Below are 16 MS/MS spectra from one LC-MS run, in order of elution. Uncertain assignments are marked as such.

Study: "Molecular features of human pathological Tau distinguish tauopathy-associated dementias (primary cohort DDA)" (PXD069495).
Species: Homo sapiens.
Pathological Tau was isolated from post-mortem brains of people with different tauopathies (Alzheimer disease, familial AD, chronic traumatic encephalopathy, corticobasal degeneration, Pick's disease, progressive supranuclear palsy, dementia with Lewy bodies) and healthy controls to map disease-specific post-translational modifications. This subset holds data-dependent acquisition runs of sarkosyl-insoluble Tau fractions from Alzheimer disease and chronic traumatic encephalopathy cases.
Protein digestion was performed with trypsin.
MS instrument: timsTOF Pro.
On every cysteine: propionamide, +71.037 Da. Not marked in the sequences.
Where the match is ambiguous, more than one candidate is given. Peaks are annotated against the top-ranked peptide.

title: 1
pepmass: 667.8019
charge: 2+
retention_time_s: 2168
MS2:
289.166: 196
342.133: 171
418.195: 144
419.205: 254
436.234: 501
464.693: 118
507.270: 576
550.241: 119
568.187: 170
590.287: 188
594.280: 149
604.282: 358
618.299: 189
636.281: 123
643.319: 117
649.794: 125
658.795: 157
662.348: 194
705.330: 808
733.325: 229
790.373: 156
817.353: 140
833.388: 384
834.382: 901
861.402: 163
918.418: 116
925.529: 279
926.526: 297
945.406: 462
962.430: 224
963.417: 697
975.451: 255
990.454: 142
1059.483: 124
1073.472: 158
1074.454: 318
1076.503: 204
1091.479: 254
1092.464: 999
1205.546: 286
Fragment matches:
1092.464 y9
834.382 y7
705.330 y6
963.417 y8
507.270 y4
436.234 y3
945.406 y8-H2O
604.282 y5
1074.454 y9-H2O
1205.546 y10
419.205 y3-NH3
289.166 y2
658.795 parent-H2O^2+
594.280 y10-H2O^2+
817.353 y7-NH3
Match: ELEEETN[Ammonia-loss]AFNR
Chance of being right: 75%
Close rivals: another sequence or form - 25%

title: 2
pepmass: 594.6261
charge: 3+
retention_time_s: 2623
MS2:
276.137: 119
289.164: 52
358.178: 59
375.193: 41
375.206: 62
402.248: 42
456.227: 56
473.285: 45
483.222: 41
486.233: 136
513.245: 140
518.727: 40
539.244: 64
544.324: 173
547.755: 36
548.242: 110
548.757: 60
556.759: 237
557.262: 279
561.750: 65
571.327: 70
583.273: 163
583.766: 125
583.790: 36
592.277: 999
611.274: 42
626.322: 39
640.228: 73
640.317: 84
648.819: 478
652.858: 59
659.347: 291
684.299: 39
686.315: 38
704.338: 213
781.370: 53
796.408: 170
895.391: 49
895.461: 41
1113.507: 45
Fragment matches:
592.277 y11^2+
648.819 y12^2+
659.347 y6
557.262 y10^2+ 13C
556.759 y10^2+
704.338 y13-NH3^2+
544.324 y5
796.408 y7
583.273 y11-H2O^2+
513.245 y9^2+
486.233 b4
583.766 y11-NH3^2+
276.137 int. FQ
548.242 y10-NH3^2+
640.317 y12-NH3^2+
375.206 int. VFQ
358.178 b3
456.227 y8^2+
289.164 y2
473.285 y4
402.248 y3
611.274 b11-NH3^2+
547.755 y10-H2O^2+
Match: [Glu->pyro-Glu]-EVFQIASNDHDAAINR
Chance of being right: 75%
Close rivals: another sequence or form - 25%

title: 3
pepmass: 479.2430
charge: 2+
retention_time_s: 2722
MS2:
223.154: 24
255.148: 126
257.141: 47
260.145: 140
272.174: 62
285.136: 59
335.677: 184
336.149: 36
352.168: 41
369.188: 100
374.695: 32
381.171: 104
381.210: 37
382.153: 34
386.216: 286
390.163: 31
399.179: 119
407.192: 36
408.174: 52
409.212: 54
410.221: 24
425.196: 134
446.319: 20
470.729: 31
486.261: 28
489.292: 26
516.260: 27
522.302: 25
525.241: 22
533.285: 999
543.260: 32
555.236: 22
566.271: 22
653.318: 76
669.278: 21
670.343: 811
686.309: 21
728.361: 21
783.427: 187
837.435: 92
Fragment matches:
533.285 y4
670.343 y5
386.216 y3
783.427 y6
335.677 y5^2+
260.145 a2
425.196 b3
255.148 y2-NH3
399.179 int. HFN
369.188 y3-NH3
653.318 y5-NH3
272.174 y2
285.136 int. HF
257.141 int. HF-CO
470.729 parent-NH3^2+
516.260 y4-NH3
686.309 b5
669.278 b5-NH3
Match: CLHFNPR
Chance of being right: 99%
Cleavages seen: 5 of 6
Protein: Galectin-1 (LGALS1, P09382)
Position in protein: 43-49

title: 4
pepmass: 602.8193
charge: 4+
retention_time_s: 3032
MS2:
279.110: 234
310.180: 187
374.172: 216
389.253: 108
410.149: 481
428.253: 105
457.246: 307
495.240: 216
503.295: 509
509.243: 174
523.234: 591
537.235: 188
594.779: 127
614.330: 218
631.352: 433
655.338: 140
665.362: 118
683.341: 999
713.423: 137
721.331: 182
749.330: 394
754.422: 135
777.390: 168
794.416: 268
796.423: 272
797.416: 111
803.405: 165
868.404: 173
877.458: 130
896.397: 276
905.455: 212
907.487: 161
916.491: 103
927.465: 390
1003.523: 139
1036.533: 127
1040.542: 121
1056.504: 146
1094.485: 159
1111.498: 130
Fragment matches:
503.295 y4
631.352 y5
794.416 y6
614.330 y5-NH3
509.243 b6-H2O
777.390 y6-NH3
907.487 y7
655.338 b7
877.458 y14^2+
1036.533 y8
389.253 y3
Match: ALS[Dehydrated]SEGKPYVTKEELYQNLTR
Chance of being right: 15%
Close rivals: ALSS[Dehydrated]EGKPYVTKEELYQNLTR - 15%; ALSSE[Dehydrated]GKPYVTKEELYQNLTR - 10%; another sequence or form - 60%
Positional isomers that this scan does not fully resolve.

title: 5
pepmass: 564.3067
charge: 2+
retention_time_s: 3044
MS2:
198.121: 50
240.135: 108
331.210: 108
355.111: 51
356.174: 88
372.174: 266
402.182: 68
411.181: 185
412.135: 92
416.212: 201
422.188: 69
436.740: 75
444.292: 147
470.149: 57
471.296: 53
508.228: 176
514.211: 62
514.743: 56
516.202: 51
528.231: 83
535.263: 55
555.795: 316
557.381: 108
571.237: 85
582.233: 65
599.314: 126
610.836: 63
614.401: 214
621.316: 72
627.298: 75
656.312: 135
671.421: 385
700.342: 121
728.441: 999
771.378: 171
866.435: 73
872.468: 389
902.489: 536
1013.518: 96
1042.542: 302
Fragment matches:
728.441 y8
902.489 y9
671.421 y7
555.795 parent-NH3^2+
372.174 a3
614.401 y6
444.292 y4
331.210 y3
557.381 y5
1013.518 y10-NH3
571.237 b6
514.211 b5
198.121 a2
Match: [Delta:H(2)C(2)]-AQCGGGLLGVR
Chance of being right: 90%
Cleavages seen: 7 of 10
Protein: Versican core protein (VCAN, P13611)
Position in protein: 313-323

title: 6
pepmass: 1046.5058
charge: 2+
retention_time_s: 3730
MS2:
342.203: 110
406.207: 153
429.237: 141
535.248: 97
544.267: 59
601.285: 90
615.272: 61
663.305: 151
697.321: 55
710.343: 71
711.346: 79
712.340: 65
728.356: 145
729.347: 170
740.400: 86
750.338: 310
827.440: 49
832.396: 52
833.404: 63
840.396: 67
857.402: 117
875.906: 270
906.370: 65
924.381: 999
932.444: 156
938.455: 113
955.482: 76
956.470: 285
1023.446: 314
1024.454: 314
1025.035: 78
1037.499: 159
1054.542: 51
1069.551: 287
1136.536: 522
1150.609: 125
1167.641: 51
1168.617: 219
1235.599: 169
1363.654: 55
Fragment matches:
924.381 y8
1136.536 y10
1023.446 y9
1024.454 y9 13C
750.338 y7
1069.551 b10
956.470 b9
875.906 y16^2+
1168.617 b11
729.347 b7
1235.599 y11
1037.499 parent-H2O^2+
932.444 y17^2+
406.207 y4
663.305 y6
429.237 b4
1150.609 b11-H2O
857.402 b8
938.455 b9-H2O
342.203 b3
535.248 y5
601.285 b6
906.370 y8-H2O
544.267 b5
1363.654 y12
832.396 y15^2+
Match: DILSN[Deamidated]GQQVLVCSQEGSSR
Chance of being right: 98%
Cleavages seen: 14 of 18
Protein: ATP-dependent (S)-NAD(P)H-hydrate dehydratase (NAXD, Q8IW45)
Position in protein: 250-268

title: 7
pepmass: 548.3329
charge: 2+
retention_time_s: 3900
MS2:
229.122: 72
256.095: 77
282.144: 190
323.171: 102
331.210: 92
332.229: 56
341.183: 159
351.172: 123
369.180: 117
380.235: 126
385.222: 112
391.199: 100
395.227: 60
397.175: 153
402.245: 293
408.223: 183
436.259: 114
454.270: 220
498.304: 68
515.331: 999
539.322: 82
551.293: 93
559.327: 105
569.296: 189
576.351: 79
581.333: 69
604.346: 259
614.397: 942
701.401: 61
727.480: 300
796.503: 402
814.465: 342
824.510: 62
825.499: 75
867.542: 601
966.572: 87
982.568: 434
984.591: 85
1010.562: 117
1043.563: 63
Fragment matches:
515.331 y5
614.397 y6
867.542 y9
982.568 y10
796.503 y8
727.480 y7
402.245 y4
282.144 b3-H2O
341.183 a4
351.172 b4-H2O
369.180 b4
385.222 y4-NH3
331.210 y3
539.322 parent-H2O^2+
256.095 int. DAS[Dehydrated]
229.122 b2
581.333 b6
498.304 y5-NH3
Match: LDAS[Dehydrated]LVIAGVR
Chance of being right: 90%
Cleavages seen: 8 of 10
Protein: Hyaluronan and proteoglycan link protein 2 (HAPLN2, Q9GZV7)
Position in protein: 109-119

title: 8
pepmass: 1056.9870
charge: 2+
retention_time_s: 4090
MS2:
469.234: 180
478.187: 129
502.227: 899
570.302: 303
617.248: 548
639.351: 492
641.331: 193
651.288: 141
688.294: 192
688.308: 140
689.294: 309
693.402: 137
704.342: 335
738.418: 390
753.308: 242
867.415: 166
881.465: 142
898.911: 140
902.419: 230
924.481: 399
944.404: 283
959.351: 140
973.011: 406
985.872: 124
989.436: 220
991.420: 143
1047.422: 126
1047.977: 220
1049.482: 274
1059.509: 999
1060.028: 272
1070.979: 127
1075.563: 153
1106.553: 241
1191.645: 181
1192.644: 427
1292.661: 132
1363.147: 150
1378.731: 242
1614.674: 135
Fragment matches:
502.227 y4
617.248 y5
704.342 b6
1049.482 y9
902.419 y8
989.436 b9-H2O
1047.977 parent-H2O^2+
688.294 y6
991.420 y18-H2O^2+
Match: LIVCGM[Oxidation]TSN[Deamidated]GFTIADPDDR
Chance of being right: 80%
Close rivals: another sequence or form - 20%

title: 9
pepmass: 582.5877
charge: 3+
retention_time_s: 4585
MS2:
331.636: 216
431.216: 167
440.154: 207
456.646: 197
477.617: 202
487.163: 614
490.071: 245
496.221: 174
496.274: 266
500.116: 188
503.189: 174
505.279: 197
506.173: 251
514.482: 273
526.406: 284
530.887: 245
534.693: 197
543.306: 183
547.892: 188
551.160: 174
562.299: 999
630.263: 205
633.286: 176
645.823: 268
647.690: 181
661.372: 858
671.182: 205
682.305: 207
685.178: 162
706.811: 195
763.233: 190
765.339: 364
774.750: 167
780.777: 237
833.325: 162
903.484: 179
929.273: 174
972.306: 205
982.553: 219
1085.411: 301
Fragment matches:
562.299 y5
661.372 y6
765.339 y13^2+
972.306 b8
505.279 y4
903.484 y8
431.216 b4
Match: SETITEEELVGLMNK plus an iron(III) ion in place of three protons (+52.911 Da), site not determined
Chance of being right: 90%
Protein: Carbonyl reductase [NADPH] 1 (CBR1, P16152)
Position in protein: 160-174

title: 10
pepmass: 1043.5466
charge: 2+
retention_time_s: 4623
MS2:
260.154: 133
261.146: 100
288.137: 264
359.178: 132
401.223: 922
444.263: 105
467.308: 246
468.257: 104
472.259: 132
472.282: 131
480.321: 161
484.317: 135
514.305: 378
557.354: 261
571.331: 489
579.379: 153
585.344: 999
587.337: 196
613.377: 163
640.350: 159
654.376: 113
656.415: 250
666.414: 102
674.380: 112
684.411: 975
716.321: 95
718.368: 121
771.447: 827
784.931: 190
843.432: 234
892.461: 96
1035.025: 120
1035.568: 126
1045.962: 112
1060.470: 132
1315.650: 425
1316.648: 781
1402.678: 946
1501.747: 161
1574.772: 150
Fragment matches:
585.344 b5
684.411 b6
1402.678 y14
401.223 b3
771.447 b7
1315.650 y13
514.305 b4
288.137 b2
656.415 a6
843.432 y17^2+
1501.747 y15
1035.568 b10-H2O
718.368 y7
1035.025 parent-NH3^2+
Match: CLILAVSPANSDLANSDALK
Chance of being right: 90%
Cleavages seen: 7 of 19
Protein: Dynamin-1 (DNM1, Q05193)
Position in protein: 169-188

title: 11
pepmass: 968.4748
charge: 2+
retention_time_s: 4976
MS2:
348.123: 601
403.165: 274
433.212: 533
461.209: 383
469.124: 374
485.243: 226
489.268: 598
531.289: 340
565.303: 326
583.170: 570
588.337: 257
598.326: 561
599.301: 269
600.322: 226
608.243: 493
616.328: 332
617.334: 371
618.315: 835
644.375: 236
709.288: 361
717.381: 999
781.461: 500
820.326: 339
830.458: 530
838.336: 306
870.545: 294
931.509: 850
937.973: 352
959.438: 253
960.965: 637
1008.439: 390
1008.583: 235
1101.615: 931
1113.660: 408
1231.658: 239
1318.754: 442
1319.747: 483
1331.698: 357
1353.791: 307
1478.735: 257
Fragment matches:
565.303 y5
Match: ADNTFSGSYITTIGVDFK
Chance of being right: 60%
Close rivals: FQISLQQNDEDLCRR - 5%; another sequence or form - 35%
The evidence is split between these peptides.

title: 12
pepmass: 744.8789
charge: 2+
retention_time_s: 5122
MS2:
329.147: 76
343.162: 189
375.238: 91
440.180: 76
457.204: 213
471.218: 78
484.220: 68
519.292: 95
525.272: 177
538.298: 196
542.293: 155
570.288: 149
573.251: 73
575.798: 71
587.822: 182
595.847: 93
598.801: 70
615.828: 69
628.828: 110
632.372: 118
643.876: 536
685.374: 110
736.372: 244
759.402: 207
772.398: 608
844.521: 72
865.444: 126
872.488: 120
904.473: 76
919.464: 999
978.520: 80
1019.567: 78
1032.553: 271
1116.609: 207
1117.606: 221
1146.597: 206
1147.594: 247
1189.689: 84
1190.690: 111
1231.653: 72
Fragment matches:
919.464 y7
772.398 y6
1032.553 y8
1147.594 y9 13C
736.372 parent-NH3^2+
457.204 b4
1146.597 y9
538.298 y4
343.162 b3
542.293 a5
570.288 b5
628.828 y10-H2O^2+
685.374 y5
375.238 y3
471.218 int. DQNI
440.180 b4-NH3
Match: VDQNIFSFYLSR
Chance of being right: 99%
Cleavages seen: 7 of 11
Protein: Cathepsin D (CTSD, P07339)
Position in protein: 224-235

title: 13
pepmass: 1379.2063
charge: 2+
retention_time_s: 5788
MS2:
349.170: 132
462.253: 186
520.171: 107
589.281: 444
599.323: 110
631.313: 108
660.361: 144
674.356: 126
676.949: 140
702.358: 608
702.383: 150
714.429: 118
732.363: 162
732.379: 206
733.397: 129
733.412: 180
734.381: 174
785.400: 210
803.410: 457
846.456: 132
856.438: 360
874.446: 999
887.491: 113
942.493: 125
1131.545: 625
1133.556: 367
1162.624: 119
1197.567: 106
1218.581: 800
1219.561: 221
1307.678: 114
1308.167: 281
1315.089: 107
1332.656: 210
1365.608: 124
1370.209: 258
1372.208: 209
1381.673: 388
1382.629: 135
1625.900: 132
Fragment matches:
874.446 b8
1218.581 y11
1131.545 y10
702.358 b6
803.410 b7
589.281 b5
856.438 b8-H2O
1308.167 y23^2+
1370.209 parent-H2O^2+
785.400 b7-H2O
462.253 y3
349.170 y2
846.456 a8
733.397 y6
942.493 y17^2+
1197.567 b11-NH3
Match: AAPYWITAPQN[Deamidated]LVLSPGEDGTLICR
Chance of being right: 70%
Close rivals: AAPYWITAPQ[Deamidated]NLVLSPGEDGTLICR - 15%; another sequence or form - 15%
Positional isomers that this scan does not fully resolve.

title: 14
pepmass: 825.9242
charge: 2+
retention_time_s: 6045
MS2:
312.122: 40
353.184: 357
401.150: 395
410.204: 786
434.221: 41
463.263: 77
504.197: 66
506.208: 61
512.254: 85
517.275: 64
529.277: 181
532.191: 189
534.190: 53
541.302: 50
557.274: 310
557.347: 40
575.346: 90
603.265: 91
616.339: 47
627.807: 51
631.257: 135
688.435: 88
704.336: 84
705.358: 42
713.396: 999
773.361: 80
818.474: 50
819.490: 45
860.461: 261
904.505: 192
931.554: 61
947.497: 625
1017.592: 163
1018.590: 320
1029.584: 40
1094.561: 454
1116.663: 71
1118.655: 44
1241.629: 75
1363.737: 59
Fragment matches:
713.396 y6
410.204 b4
947.497 y8
1094.561 y9
353.184 b3
557.274 b5
860.461 y7
529.277 a5
704.336 b6
773.361 b7-H2O
1241.629 y10
517.275 y4
616.339 y5
705.358 y12-NH3^2+
Match: [Glu->pyro-Glu]-EIQGFFSFPVDNLR
Chance of being right: 75%
Close rivals: another sequence or form - 25%

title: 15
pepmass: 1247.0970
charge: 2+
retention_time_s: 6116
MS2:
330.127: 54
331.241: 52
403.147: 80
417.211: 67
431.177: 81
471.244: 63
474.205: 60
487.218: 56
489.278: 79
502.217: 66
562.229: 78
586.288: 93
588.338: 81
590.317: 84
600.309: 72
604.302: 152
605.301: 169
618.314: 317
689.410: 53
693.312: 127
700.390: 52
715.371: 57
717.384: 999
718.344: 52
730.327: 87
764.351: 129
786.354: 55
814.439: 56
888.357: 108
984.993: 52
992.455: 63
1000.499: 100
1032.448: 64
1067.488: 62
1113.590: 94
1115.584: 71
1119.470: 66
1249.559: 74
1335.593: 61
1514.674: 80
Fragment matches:
717.384 b6
618.314 b5
764.351 y7
693.312 y6
1000.499 b9
1113.590 b10
590.317 a5
431.177 int. TDDV
403.147 int. ATDD
489.278 b4
1249.559 y11
600.309 b5-H2O
471.244 int. VIEE
992.455 y9
814.439 b7
Match: FVIEEVPGELMQEDLATDDVML
Chance of being right: 90%
Cleavages seen: 10 of 21

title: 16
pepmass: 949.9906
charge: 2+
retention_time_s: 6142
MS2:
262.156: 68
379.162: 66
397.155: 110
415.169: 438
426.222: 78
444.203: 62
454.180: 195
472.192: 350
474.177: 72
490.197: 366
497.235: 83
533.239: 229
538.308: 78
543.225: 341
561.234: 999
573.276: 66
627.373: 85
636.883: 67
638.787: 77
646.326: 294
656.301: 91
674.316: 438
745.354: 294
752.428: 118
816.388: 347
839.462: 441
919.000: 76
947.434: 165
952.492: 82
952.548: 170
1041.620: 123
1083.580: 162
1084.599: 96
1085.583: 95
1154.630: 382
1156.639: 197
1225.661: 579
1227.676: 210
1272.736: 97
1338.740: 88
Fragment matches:
561.234 b6
1225.661 y11
839.462 y7
415.169 b4-H2O
674.316 b7
1154.630 y10
490.197 b5
472.192 b5-H2O
816.388 b9
543.225 b6-H2O
646.326 a7
745.354 b8
533.239 a6
952.548 y8
947.434 b10
1083.580 y9
752.428 y6
656.301 b7-H2O
1338.740 y12
Match: [Formyl]-AMTTGAIAAMLSTILYSR
Chance of being right: 90%
Cleavages seen: 8 of 17
Protein: Proteasome subunit beta type-1 (PSMB1, P20618)
Position in protein: 110-127